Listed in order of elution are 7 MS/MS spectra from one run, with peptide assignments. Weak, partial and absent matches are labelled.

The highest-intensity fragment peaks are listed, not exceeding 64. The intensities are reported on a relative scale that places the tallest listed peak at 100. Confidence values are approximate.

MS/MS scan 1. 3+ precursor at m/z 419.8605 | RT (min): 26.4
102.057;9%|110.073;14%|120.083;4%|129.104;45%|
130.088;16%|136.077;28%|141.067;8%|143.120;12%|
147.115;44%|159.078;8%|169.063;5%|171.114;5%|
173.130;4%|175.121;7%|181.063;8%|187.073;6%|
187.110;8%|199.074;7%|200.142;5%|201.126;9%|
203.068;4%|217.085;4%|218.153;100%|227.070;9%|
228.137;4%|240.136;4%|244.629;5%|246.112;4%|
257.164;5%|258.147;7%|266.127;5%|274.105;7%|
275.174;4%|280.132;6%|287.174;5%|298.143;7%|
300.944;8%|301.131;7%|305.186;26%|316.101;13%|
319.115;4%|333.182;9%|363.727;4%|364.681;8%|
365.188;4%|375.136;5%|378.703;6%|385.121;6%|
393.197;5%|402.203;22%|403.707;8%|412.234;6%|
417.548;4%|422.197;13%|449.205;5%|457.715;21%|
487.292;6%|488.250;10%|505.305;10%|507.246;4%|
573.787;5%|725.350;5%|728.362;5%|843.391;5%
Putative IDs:
1. EDVADNW[Oxidation]HQK, probability 75%
2. something unlisted, probability 25%
Peaks accounted for:
102.057;9% [a1]|110.073;14% [imm H]|120.083;4% [?]|129.104;45% [y1-H2O]|
130.088;16% [y1-NH3]|136.077;28% [?]|141.067;8% [?]|143.120;12% [?]|
147.115;44% [y1]|159.078;8% [?]|169.063;5% [?]|171.114;5% [?]|
173.130;4% [?]|175.121;7% [?]|181.063;8% [?]|187.073;6% [?]|
187.110;8% [?]|199.074;7% [?]|200.142;5% [?]|201.126;9% [?]|
203.068;4% [?]|217.085;4% [a2]|218.153;100% [?]|227.070;9% [b2-H2O]|
228.137;4% [?]|240.136;4% [?]|244.629;5% [?]|246.112;4% [?]|
257.164;5% [y2-H2O]|258.147;7% [y2-NH3]|266.127;5% [?]|274.105;7% [?]|
275.174;4% [y2]|280.132;6% [?]|287.174;5% [?]|298.143;7% [?]|
300.944;8% [?]|301.131;7% [?]|305.186;26% [?]|316.101;13% [?]|
319.115;4% [?]|333.182;9% [?]|363.727;4% [?]|364.681;8% [y5²⁺]|
365.188;4% [?]|375.136;5% [?]|378.703;6% [?]|385.121;6% [?]|
393.197;5% [?]|402.203;22% [?]|403.707;8% [?]|412.234;6% [y3]|
417.548;4% [?]|422.197;13% [y6²⁺]|449.205;5% [y7-NH3²⁺]|457.715;21% [y7²⁺]|
487.292;6% [?]|488.250;10% [?]|505.305;10% [?]|507.246;4% [y8²⁺]|
573.787;5% [?]|725.350;5% [?]|728.362;5% [y5]|843.391;5% [y6]

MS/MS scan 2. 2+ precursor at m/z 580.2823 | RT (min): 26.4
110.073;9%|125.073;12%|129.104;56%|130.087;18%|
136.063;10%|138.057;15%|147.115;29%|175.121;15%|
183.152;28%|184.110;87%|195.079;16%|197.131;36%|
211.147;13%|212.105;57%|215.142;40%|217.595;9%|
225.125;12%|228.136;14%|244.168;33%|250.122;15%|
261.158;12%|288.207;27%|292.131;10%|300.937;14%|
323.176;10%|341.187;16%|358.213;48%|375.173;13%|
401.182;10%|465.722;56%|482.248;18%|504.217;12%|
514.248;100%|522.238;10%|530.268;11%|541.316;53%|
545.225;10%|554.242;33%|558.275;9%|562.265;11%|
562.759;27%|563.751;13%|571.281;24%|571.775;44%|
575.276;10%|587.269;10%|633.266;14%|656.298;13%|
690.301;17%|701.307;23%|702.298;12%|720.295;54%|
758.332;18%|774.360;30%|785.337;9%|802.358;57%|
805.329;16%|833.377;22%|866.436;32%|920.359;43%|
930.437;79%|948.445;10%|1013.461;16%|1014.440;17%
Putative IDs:
1. RDEWNTPNK, probability 99%
Share of listed intensity explained: 25% | Cleavage: one end was not made by the enzyme
Peaks accounted for:
110.073;9% [?]|125.073;12% [?]|129.104;56% [y1-H2O]|130.087;18% [y1-NH3]|
136.063;10% [?]|138.057;15% [?]|147.115;29% [y1]|175.121;15% [?]|
183.152;28% [?]|184.110;87% [?]|195.079;16% [?]|197.131;36% [?]|
211.147;13% [?]|212.105;57% [?]|215.142;40% [?]|217.595;9% [?]|
225.125;12% [?]|228.136;14% [?]|244.168;33% [?]|250.122;15% [?]|
261.158;12% [y2]|288.207;27% [?]|292.131;10% [?]|300.937;14% [?]|
323.176;10% [?]|341.187;16% [y3-NH3]|358.213;48% [y3]|375.173;13% [?]|
401.182;10% [b3]|465.722;56% [?]|482.248;18% [?]|504.217;12% [?]|
514.248;100% [?]|522.238;10% [?]|530.268;11% [?]|541.316;53% [?]|
545.225;10% [?]|554.242;33% [?]|558.275;9% [?]|562.265;11% [?]|
562.759;27% [?]|563.751;13% [?]|571.281;24% [parent-H2O²⁺]|571.775;44% [parent-NH3²⁺]|
575.276;10% [?]|587.269;10% [b4]|633.266;14% [?]|656.298;13% [?]|
690.301;17% [?]|701.307;23% [b5]|702.298;12% [?]|720.295;54% [?]|
758.332;18% [?]|774.360;30% [a6]|785.337;9% [b6-NH3]|802.358;57% [b6]|
805.329;16% [?]|833.377;22% [?]|866.436;32% [?]|920.359;43% [?]|
930.437;79% [?]|948.445;10% [?]|1013.461;16% [b8]|1014.440;17% [?]

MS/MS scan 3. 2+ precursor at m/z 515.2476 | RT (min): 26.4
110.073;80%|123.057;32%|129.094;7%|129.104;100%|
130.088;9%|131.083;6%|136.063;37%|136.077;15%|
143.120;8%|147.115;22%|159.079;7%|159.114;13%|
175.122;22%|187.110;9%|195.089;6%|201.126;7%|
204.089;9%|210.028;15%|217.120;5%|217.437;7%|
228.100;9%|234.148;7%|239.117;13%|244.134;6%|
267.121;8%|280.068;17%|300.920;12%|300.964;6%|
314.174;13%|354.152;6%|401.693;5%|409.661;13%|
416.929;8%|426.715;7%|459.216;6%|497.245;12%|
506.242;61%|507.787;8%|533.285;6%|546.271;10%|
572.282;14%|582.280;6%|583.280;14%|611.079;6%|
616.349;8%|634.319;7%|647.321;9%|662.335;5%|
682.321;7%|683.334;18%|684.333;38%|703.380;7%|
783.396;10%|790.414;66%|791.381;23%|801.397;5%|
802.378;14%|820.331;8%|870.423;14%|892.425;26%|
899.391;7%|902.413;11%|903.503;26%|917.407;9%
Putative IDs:
1. HTEEGFGPR, probability 85%
2. something unlisted, probability 15%
Share of listed intensity explained: 24% | Cleavage: one end was not made by the enzyme
Peaks accounted for:
110.073;80% [imm H]|123.057;32% [?]|129.094;7% [?]|129.104;100% [?]|
130.088;9% [?]|131.083;6% [?]|136.063;37% [?]|136.077;15% [?]|
143.120;8% [?]|147.115;22% [?]|159.079;7% [?]|159.114;13% [?]|
175.122;22% [y1]|187.110;9% [?]|195.089;6% [?]|201.126;7% [?]|
204.089;9% [?]|210.028;15% [?]|217.120;5% [?]|217.437;7% [?]|
228.100;9% [?]|234.148;7% [?]|239.117;13% [b2]|244.134;6% [?]|
267.121;8% [?]|280.068;17% [?]|300.920;12% [?]|300.964;6% [?]|
314.174;13% [?]|354.152;6% [?]|401.693;5% [?]|409.661;13% [?]|
416.929;8% [?]|426.715;7% [?]|459.216;6% [?]|497.245;12% [?]|
506.242;61% [parent-H2O²⁺]|507.787;8% [?]|533.285;6% [y5]|546.271;10% [?]|
572.282;14% [?]|582.280;6% [?]|583.280;14% [?]|611.079;6% [?]|
616.349;8% [?]|634.319;7% [?]|647.321;9% [?]|662.335;5% [y6]|
682.321;7% [?]|683.334;18% [?]|684.333;38% [?]|703.380;7% [?]|
783.396;10% [?]|790.414;66% [?]|791.381;23% [y7]|801.397;5% [?]|
802.378;14% [?]|820.331;8% [?]|870.423;14% [?]|892.425;26% [y8]|
899.391;7% [?]|902.413;11% [?]|903.503;26% [?]|917.407;9% [?]

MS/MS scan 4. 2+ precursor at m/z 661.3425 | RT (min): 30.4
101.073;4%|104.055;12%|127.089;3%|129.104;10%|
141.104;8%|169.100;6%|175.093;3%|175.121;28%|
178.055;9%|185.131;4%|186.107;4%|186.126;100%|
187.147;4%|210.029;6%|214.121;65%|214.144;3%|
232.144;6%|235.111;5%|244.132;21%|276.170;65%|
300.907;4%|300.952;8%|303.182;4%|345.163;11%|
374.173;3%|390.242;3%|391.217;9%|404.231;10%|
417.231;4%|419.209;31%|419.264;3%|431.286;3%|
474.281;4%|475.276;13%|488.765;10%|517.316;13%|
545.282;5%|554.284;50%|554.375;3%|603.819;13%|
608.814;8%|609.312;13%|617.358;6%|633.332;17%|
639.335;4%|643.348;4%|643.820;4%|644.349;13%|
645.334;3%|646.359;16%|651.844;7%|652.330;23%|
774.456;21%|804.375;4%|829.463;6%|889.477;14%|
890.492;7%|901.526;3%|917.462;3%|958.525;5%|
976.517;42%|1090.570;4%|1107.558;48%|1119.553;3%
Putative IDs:
1. NVMSDKEITQR as its M+1 isotope, probability 99%
Share of listed intensity explained: 60% | Source protein: PTS sugar transporter subunit IIB (KII88_00430, A0AB35FW15)
Peaks accounted for:
101.073;4% [imm Q]|104.055;12% [imm M]|127.089;3% [?]|129.104;10% [?]|
141.104;8% [?]|169.100;6% [?]|175.093;3% [?]|175.121;28% [y1]|
178.055;9% [?]|185.131;4% [?]|186.107;4% [?]|186.126;100% [a2]|
187.147;4% [?]|210.029;6% [?]|214.121;65% [b2]|214.144;3% [?]|
232.144;6% [?]|235.111;5% [?]|244.132;21% [int(DK)]|276.170;65% [?]|
300.907;4% [?]|300.952;8% [?]|303.182;4% [y2]|345.163;11% [b3]|
374.173;3% [?]|390.242;3% [?]|391.217;9% [?]|404.231;10% [y3]|
417.231;4% [?]|419.209;31% [?]|419.264;3% [?]|431.286;3% [?]|
474.281;4% [?]|475.276;13% [?]|488.765;10% [y8²⁺]|517.316;13% [y4]|
545.282;5% [y9-H2O²⁺]|554.284;50% [y9²⁺]|554.375;3% [?]|603.819;13% [y10²⁺]|
608.814;8% [?]|609.312;13% [?]|617.358;6% [?]|633.332;17% [?]|
639.335;4% [?]|643.348;4% [?]|643.820;4% [?]|644.349;13% [?]|
645.334;3% [?]|646.359;16% [y5]|651.844;7% [?]|652.330;23% [parent-NH3²⁺]|
774.456;21% [y6]|804.375;4% [?]|829.463;6% [?]|889.477;14% [y7]|
890.492;7% [?]|901.526;3% [?]|917.462;3% [?]|958.525;5% [?]|
976.517;42% [y8]|1090.570;4% [?]|1107.558;48% [y9]|1119.553;3% [?]

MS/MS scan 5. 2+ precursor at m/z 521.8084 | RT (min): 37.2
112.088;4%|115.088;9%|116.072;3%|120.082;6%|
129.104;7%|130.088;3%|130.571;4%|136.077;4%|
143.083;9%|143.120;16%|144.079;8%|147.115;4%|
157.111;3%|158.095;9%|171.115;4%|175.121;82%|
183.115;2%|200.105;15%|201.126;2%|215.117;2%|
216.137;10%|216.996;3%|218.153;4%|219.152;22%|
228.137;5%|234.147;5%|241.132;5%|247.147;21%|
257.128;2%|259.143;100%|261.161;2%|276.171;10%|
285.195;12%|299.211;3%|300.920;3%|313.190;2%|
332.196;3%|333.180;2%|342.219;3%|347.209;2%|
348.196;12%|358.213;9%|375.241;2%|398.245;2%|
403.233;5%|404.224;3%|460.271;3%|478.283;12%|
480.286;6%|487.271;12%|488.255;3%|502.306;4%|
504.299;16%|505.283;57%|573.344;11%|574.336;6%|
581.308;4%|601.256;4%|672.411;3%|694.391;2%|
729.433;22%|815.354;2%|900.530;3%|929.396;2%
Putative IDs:
1. AAGIGVAVANAK as its M+1 isotope, probability 70%
2. something unlisted, probability 30%
Peaks accounted for:
112.088;4% [?]|115.088;9% [a2]|116.072;3% [?]|120.082;6% [?]|
129.104;7% [y1-H2O]|130.088;3% [y1-NH3]|130.571;4% [?]|136.077;4% [?]|
143.083;9% [b2]|143.120;16% [?]|144.079;8% [?]|147.115;4% [y1]|
157.111;3% [?]|158.095;9% [?]|171.115;4% [?]|175.121;82% [?]|
183.115;2% [?]|200.105;15% [b3]|201.126;2% [y2-NH3]|215.117;2% [?]|
216.137;10% [?]|216.996;3% [?]|218.153;4% [y2]|219.152;22% [?]|
228.137;5% [?]|234.147;5% [?]|241.132;5% [?]|247.147;21% [?]|
257.128;2% [?]|259.143;100% [?]|261.161;2% [?]|276.171;10% [?]|
285.195;12% [a4]|299.211;3% [?]|300.920;3% [?]|313.190;2% [b4]|
332.196;3% [y3]|333.180;2% [?]|342.219;3% [?]|347.209;2% [?]|
348.196;12% [?]|358.213;9% [?]|375.241;2% [?]|398.245;2% [?]|
403.233;5% [y4]|404.224;3% [?]|460.271;3% [?]|478.283;12% [?]|
480.286;6% [?]|487.271;12% [?]|488.255;3% [?]|502.306;4% [y5]|
504.299;16% [?]|505.283;57% [?]|573.344;11% [y6]|574.336;6% [?]|
581.308;4% [?]|601.256;4% [?]|672.411;3% [y7]|694.391;2% [?]|
729.433;22% [y8]|815.354;2% [?]|900.530;3% [?]|929.396;2% [?]

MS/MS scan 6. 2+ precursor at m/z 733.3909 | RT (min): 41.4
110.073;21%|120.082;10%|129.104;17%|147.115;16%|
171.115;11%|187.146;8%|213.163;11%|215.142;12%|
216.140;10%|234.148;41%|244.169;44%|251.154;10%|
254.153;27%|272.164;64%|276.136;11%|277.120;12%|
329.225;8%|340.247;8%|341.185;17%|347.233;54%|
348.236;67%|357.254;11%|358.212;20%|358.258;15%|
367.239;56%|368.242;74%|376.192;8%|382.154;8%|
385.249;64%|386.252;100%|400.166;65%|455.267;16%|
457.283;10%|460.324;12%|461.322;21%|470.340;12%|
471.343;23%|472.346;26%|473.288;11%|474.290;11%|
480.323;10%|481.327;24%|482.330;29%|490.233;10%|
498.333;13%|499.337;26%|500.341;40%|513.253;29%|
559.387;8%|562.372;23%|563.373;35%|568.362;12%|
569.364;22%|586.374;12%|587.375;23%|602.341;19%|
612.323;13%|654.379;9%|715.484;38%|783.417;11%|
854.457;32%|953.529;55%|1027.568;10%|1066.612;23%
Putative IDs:
1. DFHIVAETGIHAR, probability 99%
Share of listed intensity explained: 19%
Peaks accounted for:
110.073;21% [imm H]|120.082;10% [imm F]|129.104;17% [?]|147.115;16% [?]|
171.115;11% [?]|187.146;8% [?]|213.163;11% [?]|215.142;12% [?]|
216.140;10% [?]|234.148;41% [?]|244.169;44% [?]|251.154;10% [?]|
254.153;27% [?]|272.164;64% [?]|276.136;11% [?]|277.120;12% [?]|
329.225;8% [?]|340.247;8% [?]|341.185;17% [?]|347.233;54% [?]|
348.236;67% [?]|357.254;11% [?]|358.212;20% [?]|358.258;15% [?]|
367.239;56% [?]|368.242;74% [?]|376.192;8% [?]|382.154;8% [b3-H2O]|
385.249;64% [?]|386.252;100% [?]|400.166;65% [b3]|455.267;16% [?]|
457.283;10% [?]|460.324;12% [?]|461.322;21% [?]|470.340;12% [?]|
471.343;23% [?]|472.346;26% [?]|473.288;11% [?]|474.290;11% [?]|
480.323;10% [?]|481.327;24% [?]|482.330;29% [?]|490.233;10% [?]|
498.333;13% [?]|499.337;26% [?]|500.341;40% [?]|513.253;29% [b4]|
559.387;8% [?]|562.372;23% [?]|563.373;35% [?]|568.362;12% [?]|
569.364;22% [?]|586.374;12% [?]|587.375;23% [?]|602.341;19% [y11²⁺]|
612.323;13% [b5]|654.379;9% [y6]|715.484;38% [?]|783.417;11% [y7]|
854.457;32% [y8]|953.529;55% [y9]|1027.568;10% [?]|1066.612;23% [y10]

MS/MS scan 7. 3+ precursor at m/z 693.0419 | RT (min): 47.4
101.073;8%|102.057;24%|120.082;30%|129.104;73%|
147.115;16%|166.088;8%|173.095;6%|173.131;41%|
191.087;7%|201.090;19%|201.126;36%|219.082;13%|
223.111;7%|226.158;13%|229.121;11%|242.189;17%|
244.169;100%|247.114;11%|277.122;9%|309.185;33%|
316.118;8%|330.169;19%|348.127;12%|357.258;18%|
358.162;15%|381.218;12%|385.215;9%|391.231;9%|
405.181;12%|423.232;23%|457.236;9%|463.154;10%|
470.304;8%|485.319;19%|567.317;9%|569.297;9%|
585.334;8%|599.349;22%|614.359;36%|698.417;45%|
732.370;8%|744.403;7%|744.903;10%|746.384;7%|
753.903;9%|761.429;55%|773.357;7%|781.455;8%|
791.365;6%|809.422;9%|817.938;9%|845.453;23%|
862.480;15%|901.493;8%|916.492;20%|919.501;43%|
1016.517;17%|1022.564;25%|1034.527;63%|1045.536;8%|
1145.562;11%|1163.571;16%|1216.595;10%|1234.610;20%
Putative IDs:
1. SLELQDLQQPEVKPN[Ammonia-loss]EVK, probability 35%
2. something unlisted, probability 65%
Peaks accounted for:
101.073;8% [imm Q]|102.057;24% [imm E]|120.082;30% [?]|129.104;73% [y1-H2O]|
147.115;16% [y1]|166.088;8% [?]|173.095;6% [?]|173.131;41% [a2]|
191.087;7% [?]|201.090;19% [?]|201.126;36% [b2]|219.082;13% [?]|
223.111;7% [?]|226.158;13% [?]|229.121;11% [?]|242.189;17% [?]|
244.169;100% [?]|247.114;11% [?]|277.122;9% [?]|309.185;33% [?]|
316.118;8% [?]|330.169;19% [b3]|348.127;12% [?]|357.258;18% [?]|
358.162;15% [?]|381.218;12% [?]|385.215;9% [?]|391.231;9% [?]|
405.181;12% [?]|423.232;23% [?]|457.236;9% [?]|463.154;10% [?]|
470.304;8% [?]|485.319;19% [?]|567.317;9% [?]|569.297;9% [y5]|
585.334;8% [?]|599.349;22% [?]|614.359;36% [?]|698.417;45% [?]|
732.370;8% [?]|744.403;7% [?]|744.903;10% [y13-H2O²⁺]|746.384;7% [?]|
753.903;9% [y13²⁺]|761.429;55% [?]|773.357;7% [?]|781.455;8% [?]|
791.365;6% [?]|809.422;9% [y14-NH3²⁺]|817.938;9% [y14²⁺]|845.453;23% [?]|
862.480;15% [?]|901.493;8% [?]|916.492;20% [?]|919.501;43% [?]|
1016.517;17% [?]|1022.564;25% [y9]|1034.527;63% [?]|1045.536;8% [?]|
1145.562;11% [?]|1163.571;16% [?]|1216.595;10% [?]|1234.610;20% [?]

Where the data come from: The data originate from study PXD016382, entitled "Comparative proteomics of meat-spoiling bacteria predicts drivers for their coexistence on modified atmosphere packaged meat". The protein sample was treated with trypsin for digestion. Instrument = Q Exactive HF-X; fragmentation = HCD.